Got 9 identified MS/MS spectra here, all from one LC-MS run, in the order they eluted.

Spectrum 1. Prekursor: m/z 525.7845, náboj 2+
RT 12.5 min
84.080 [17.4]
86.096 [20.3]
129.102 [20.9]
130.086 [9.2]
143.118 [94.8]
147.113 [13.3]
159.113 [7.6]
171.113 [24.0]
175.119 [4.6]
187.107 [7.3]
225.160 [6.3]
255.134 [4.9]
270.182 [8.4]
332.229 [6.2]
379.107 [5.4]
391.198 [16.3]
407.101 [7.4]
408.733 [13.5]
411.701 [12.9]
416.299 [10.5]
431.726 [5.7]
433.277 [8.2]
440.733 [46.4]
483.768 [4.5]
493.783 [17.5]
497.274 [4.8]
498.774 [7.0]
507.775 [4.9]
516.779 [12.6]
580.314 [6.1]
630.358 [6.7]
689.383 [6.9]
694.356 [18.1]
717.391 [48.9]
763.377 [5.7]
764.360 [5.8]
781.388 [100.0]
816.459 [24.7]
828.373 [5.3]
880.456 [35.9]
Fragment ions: y1 +K at 147.113 | y3 +GK at 332.229 | y4 +T at 433.277 | y5 +M[+15.9949] at 580.314 | y6 +N at 694.356 | y7 +S at 781.388 | y7 2+ at 391.198 | y8 +V at 880.456 | y8 2+ at 440.733 | y9 2+ +L at 497.274 | b2 +GL at 171.113 | b3 +V at 270.182 | y1-H2O at 129.102 | y1-NH3 at 130.086 | y6-CH4SO at 630.358 | y7-CH4SO at 717.391 | y7-H2O at 763.377 | y7-NH3 at 764.360 | y8-CH4SO at 816.459 | y8-CH4SO 2+ at 408.733 | y8-H2O 2+ at 431.726 | a2 at 143.118 | p-CH4SO 2+ at 493.783 | p-H2O 2+ at 516.779 | VS-CO internal at 159.113 | VS internal at 187.107 | immonium K-NH3 at 84.080 | immonium L/I at 86.096
Peptide call: GLVSNM[+15.9949]TGKK
Match probability: 99%
Next best: -
Modifications: oxidation on M6
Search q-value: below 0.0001
From protein: DUF1995 domain-containing protein (KIW84_057013, A0A9D4X4Q5)
Neutral mass: 1049.554 Da

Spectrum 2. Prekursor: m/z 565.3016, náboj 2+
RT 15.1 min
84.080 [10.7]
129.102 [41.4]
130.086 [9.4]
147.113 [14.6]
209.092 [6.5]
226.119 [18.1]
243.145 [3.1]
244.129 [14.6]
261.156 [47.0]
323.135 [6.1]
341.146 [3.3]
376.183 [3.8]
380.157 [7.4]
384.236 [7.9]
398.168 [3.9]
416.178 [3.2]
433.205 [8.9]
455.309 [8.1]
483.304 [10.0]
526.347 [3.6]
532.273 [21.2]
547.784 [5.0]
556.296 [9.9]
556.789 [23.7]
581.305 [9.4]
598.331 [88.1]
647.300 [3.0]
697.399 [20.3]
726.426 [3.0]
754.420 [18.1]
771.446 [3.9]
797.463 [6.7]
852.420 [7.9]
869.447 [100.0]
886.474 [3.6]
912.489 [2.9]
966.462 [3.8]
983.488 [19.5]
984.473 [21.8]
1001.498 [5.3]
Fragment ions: y1 +K at 147.113 | y2 +N at 261.156 | y3 +D at 376.183 | y4 +G at 433.205 | y5 +V at 532.273 | y6 +D at 647.300 | b3 +RVQ at 384.236 | b4 +V at 483.304 | b5 +D at 598.331 | b6 +V at 697.399 | b7 +G at 754.420 | b8 +D at 869.447 | b9 +N at 983.488 | y1-H2O at 129.102 | y1-NH3 at 130.086 | y2-H2O at 243.145 | y2-NH3 at 244.129 | y4-NH3 at 416.178 | b5-NH3 at 581.305 | b8-NH3 at 852.420 | b9-NH3 at 966.462 | a4 at 455.309 | a7 at 726.426 | p-H2O 2+ at 556.296 | p-NH3 2+ at 556.789 | immonium K-NH3 at 84.080
Peptide call: RVQVDVGDNK
Match probability: 99%
Next best: -
Modifications: none
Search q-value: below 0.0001
From protein: Iron-sulfur cluster biosynthesis family protein (KIW84_035019, A0A9D4Y1R8)
Neutral mass: 1128.589 Da

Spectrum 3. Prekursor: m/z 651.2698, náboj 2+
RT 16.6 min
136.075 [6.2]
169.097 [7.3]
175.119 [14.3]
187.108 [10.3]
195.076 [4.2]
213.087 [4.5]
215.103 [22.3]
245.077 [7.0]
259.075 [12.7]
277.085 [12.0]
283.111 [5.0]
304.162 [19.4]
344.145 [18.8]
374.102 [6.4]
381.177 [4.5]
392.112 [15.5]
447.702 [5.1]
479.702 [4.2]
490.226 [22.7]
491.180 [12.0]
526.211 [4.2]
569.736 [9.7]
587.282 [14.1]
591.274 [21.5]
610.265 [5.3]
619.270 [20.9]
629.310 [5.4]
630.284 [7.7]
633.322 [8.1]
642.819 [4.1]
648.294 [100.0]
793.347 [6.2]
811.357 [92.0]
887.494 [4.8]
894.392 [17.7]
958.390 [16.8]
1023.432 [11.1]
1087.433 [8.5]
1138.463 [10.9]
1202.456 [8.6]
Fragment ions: y1 +R at 175.119 | y2 +E at 304.162 | y4 +GE at 490.226 | y5 +T at 591.274 | y6 +G at 648.294 | y7 +Y at 811.357 | y8 +M[+15.9949] at 958.390 | y8 2+ at 479.702 | y9 +E at 1087.433 | y10 +D at 1202.456 | b2 +VD at 215.103 | b3 +E at 344.145 | b4 +M[+15.9949] at 491.180 | y6-H2O at 630.284 | y7-H2O at 793.347 | y8-CH4SO at 894.392 | y8-CH4SO 2+ at 447.702 | y9-CH4SO at 1023.432 | y10-CH4SO at 1138.463 | a2 at 187.108 | p-CH4SO 2+ at 619.270 | DE internal at 245.077 | EM[+15.9949]-H2O internal at 259.075 | EM[+15.9949] internal at 277.085 | DEM[+15.9949]-H2O internal at 374.102 | DEM[+15.9949] internal at 392.112 | immonium Y at 136.075
Peptide call: VDEM[+15.9949]YGTGEER
Match probability: 99%
Next best: -
Modifications: oxidation on M4
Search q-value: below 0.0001
From protein: Thioredoxin domain-containing protein (KIW84_031585, A0A9D4XQW7)
Neutral mass: 1300.525 Da

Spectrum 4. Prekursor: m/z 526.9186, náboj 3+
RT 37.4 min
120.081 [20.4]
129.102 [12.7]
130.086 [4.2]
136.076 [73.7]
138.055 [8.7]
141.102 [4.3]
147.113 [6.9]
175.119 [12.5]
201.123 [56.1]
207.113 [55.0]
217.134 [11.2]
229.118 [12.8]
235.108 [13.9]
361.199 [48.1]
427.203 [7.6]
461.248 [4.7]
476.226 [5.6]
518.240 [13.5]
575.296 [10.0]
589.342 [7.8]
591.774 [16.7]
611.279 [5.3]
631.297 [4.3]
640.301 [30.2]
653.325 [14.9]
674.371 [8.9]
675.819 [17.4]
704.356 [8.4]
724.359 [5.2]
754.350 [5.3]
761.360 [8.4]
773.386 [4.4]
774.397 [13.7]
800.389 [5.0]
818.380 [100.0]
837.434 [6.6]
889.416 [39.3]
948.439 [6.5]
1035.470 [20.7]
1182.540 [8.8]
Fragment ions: y1 +R at 175.119 | y4 +NAT at 461.248 | y5 +K at 589.342 | y8 +EDD at 948.439 | y9 +S at 1035.470 | y9 2+ at 518.240 | y10 +F at 1182.540 | y10 2+ at 591.774 | y11 2+ +P at 640.301 | y11 3+ at 427.203 | y12 2+ +A at 675.819 | b2 +DI at 229.118 | a2 at 201.123 | immonium F at 120.081
Peptide call: DIAPFSEDDKNATR
Match probability: 99%
Next best: -
Modifications: none
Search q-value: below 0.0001
From protein: Cellulose synthase-like protein H1 (KIW84_075467, A0A9D4VV08)
Neutral mass: 1577.734 Da
Looks chimeric with: YAGGEVDWR [z=2] - b2 at 235.108 | y2 at 361.199 | y3 at 476.226 | y4 at 575.296 | y6 at 761.360 | y7 at 818.380 | y8 at 889.416

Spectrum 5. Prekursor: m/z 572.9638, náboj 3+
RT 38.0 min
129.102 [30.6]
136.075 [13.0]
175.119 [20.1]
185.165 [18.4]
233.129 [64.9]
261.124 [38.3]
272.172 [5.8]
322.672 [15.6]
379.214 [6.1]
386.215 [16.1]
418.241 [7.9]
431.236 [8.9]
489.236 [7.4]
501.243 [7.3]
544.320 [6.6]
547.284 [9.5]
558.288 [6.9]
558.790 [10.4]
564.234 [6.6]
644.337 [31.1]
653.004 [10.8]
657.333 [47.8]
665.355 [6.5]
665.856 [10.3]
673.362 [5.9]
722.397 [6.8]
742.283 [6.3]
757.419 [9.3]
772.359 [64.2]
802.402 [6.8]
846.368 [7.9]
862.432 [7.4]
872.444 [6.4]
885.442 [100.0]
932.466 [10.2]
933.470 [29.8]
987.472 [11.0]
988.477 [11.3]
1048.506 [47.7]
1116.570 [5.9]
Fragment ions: y1 +R at 175.119 | y4 +QGA at 431.236 | y5 +I at 544.320 | y6 +E at 673.362 | y7 +E at 802.402
Peptide call: LGISKEASEEEIQGAR
Match probability: 90%
Next best: -
Modifications: none
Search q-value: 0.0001
From protein: Protein CHAPERONE-LIKE PROTEIN OF POR1, chloroplastic (KIW84_042961, A0A9D4XCA9)
Neutral mass: 1715.870 Da
Looks chimeric with: M[+15.9949]GKPGQTEITLKDDLPEKDR [z=4] - y3 at 418.241 | y4 at 547.284 | y5 at 644.337 | y6 at 757.419 | y7 at 872.444 | y8 at 987.472

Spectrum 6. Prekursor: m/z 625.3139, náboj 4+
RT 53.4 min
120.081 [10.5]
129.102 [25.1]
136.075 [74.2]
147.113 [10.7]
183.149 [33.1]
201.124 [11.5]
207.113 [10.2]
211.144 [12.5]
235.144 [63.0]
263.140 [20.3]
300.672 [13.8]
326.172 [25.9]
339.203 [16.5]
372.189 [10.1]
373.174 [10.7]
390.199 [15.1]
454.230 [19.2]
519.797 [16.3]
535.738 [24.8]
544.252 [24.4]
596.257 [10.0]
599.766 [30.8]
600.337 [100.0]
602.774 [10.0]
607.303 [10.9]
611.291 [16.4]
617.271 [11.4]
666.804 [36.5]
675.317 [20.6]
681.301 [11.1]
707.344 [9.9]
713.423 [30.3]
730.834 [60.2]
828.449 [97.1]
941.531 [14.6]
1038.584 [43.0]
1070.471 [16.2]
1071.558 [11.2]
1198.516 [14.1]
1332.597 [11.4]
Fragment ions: y1 +K at 147.113 | y3 +QD at 390.199 | y5 +PL at 600.337 | y5 2+ at 300.672 | y6 +L at 713.423 | y7 +D at 828.449 | y8 +I at 941.531 | y9 +P at 1038.584 | y9 2+ at 519.797 | b2 +VY at 263.140 | b11 2+ at 602.774 | b12 +Q at 1332.597 | b12 2+ at 666.804 | b13 2+ +Q at 730.834 | y1-H2O at 129.102 | y3-H2O at 372.189 | y3-NH3 at 373.174 | a2 at 235.144 | PI-CO internal at 183.149 | PI internal at 211.144 | PID internal at 326.172 | QPI internal at 339.203 | QPID internal at 454.230 | immonium Y at 136.075
Peptide call: VYSGPEHPHEAQQPIDLPLQDK
Match probability: 90%
Next best: -
Modifications: none
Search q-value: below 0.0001
From protein: Large ribosomal subunit protein uL13c (KIW84_044098, A0A9D4XGX6)
Neutral mass: 2497.226 Da

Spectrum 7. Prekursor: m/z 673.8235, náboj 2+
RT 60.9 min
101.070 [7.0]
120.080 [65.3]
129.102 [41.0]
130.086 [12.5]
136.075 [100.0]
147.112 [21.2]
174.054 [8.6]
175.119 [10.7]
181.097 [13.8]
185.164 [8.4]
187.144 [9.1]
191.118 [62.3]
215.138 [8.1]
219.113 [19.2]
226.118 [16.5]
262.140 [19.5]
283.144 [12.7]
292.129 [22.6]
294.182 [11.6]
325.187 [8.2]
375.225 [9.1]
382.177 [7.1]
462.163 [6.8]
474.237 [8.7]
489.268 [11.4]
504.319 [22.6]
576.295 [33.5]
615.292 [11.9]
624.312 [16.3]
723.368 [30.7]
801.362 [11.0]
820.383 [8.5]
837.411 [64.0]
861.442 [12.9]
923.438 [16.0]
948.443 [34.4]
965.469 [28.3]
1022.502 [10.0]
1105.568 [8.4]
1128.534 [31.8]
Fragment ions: y1 +K at 147.112 | y2 +D at 262.140 | y3 +I at 375.225 | y4 +N at 489.268 | y5 +S at 576.295 | y6 +F at 723.368 | y7 +N at 837.411 | y8 +Q at 965.469 | y9 +Y at 1128.534 | b2 +AF at 219.113 | b3 +Y at 382.177 | y1-H2O at 129.102 | y1-NH3 at 130.086 | y7-NH3 at 820.383 | y8-NH3 at 948.443 | y8-H2O 2+ at 474.237 | a2 at 191.118 | YQ internal at 292.129 | immonium Q at 101.070 | immonium F at 120.080 | immonium Y at 136.075
Peptide call: AFYQNFSNIDK
Match probability: 99%
Next best: -
Modifications: none
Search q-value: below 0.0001
From protein: aspartyl aminopeptidase (KIW84_064832, A0A9D5A9B4)
Neutral mass: 1345.632 Da

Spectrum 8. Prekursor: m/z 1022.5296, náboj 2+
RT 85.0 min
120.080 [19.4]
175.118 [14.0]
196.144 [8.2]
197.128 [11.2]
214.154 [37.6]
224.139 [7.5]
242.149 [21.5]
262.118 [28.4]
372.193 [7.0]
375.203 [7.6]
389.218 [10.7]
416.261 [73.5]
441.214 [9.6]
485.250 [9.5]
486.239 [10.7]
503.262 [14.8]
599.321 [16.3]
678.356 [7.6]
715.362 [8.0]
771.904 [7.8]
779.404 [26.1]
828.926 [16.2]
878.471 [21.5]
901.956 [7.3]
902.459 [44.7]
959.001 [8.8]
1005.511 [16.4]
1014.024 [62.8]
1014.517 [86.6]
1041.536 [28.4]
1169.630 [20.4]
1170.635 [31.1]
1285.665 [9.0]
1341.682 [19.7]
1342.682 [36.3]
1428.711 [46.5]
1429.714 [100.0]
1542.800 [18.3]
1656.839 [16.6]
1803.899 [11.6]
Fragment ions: y1 +R at 175.118 | y4 +GLA at 416.261 | y6 +FD at 678.356 | y7 +T at 779.404 | y8 +V at 878.471 | y9 +Y at 1041.536 | y10 +K at 1169.630 | y12 +GD at 1341.682 | y13 +S at 1428.711 | y16 2+ +FNI at 901.956 | b2 +QI at 242.149 | b3 +F at 389.218 | b4 +N at 503.262 | b2-H2O at 224.139 | b3-NH3 at 372.193 | b4-H2O at 485.250 | b4-NH3 at 486.239 | b5-NH3 at 599.321 | a2 at 214.154 | FN internal at 262.118 | IFN internal at 375.203 | immonium F at 120.080
Peptide call: QIFNISGDKYVTFDGLAR
Match probability: 99%
Next best: -
Modifications: none
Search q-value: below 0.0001
From protein: Chloroplast stem-loop binding protein of 41 kDa b (KIW84_030679, A0A9D4XT18)
Neutral mass: 2043.045 Da

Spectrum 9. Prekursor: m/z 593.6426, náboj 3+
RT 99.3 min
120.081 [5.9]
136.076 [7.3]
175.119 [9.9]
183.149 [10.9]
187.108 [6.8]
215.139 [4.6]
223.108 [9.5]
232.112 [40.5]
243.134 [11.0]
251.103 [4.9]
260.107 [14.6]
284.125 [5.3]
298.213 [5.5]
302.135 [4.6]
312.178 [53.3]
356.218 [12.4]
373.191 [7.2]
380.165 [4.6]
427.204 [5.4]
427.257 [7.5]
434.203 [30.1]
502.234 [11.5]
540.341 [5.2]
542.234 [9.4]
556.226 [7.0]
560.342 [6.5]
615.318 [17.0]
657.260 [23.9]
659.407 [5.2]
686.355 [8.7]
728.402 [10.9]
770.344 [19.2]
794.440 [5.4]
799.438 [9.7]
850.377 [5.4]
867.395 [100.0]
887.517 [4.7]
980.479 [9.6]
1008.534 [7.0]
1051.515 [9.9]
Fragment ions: y1 +R at 175.119 | y2 +H at 312.178 | y3 +D at 427.204 | y4 +D at 542.234 | y5 +D at 657.260 | y6 +L at 770.344 | y7 +P at 867.395 | y7 2+ at 434.203 | y8 +L at 980.479 | y9 +A at 1051.515 | b2 +C[+57.0215]V at 260.107 | b3 +L at 373.191 | b4 +E at 502.234 | b5 +L at 615.318 | b6 +L at 728.402 | b7 +A at 799.438 | y7-NH3 at 850.377 | a2 at 232.112 | LE-CO internal at 215.139 | LE internal at 243.134 | LLA internal at 298.213 | LEL internal at 356.218 | ELLA internal at 427.257 | PLDDD internal at 556.226
Peptide call: C[+57.0215]VLELLALPLDDDHR
Match probability: 99%
Next best: -
Modifications: carbamidomethylation on C1
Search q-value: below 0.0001
From protein: ARC6 IMS domain-containing protein (KIW84_060142, A0A9D4W021)
Neutral mass: 1777.906 Da
Looks chimeric with: VPTPNVSVVDLVVQVSK [z=3] - y5 at 560.342 | y6 at 659.407 | b8 at 794.440 | y8 at 887.517 | b10 at 1008.534

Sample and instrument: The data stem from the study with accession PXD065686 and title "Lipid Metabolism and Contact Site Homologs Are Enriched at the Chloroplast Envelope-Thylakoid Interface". The sample was prepared from Lathyrus oleraceus. Conditions of this sample: material: chloroplast membrane fraction; extract: sucrose gradient membrane fraction, in-gel tryptic digest. The sample was digested using trypsin. Spectra from Orbitrap Eclipse.